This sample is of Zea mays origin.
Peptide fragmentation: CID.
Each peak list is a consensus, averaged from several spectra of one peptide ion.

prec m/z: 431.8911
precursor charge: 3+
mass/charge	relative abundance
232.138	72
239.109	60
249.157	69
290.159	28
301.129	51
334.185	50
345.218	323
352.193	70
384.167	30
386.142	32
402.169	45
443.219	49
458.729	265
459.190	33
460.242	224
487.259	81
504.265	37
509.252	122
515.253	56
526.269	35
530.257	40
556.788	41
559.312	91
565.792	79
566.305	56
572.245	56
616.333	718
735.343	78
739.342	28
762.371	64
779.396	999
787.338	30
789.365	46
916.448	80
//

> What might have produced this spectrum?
{"YLTHYGVDIGR": "high"}

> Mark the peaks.
232.14 -> y2; 239.11 -> int TH; 249.16 -> a2; 301.13 -> int HY; 334.19 -> int LTH-18; 345.22 -> y3; 352.19 -> int LTH; 384.17 -> int THY-18; 402.17 -> int THY; 443.22 -> y4-17; 458.73 -> y8^2+; 459.19 -> int THYG; 460.24 -> y4; 487.26 -> a4; 509.25 -> y9^2+; 515.25 -> b4; 556.79 -> y10-18^2+; 559.31 -> y5; 565.79 -> y10^2+; 616.33 -> y6; 735.34 -> b6; 762.37 -> y7-17; 779.40 -> y7; 916.45 -> y8

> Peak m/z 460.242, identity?
The peak at m/z 460.242 comes from y4, that is, the last 4 residues (DIGR), charge 1+.

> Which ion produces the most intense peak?
The peak at m/z 779.396 is y7: the last 7 residues (YGVDIGR), charge 1+.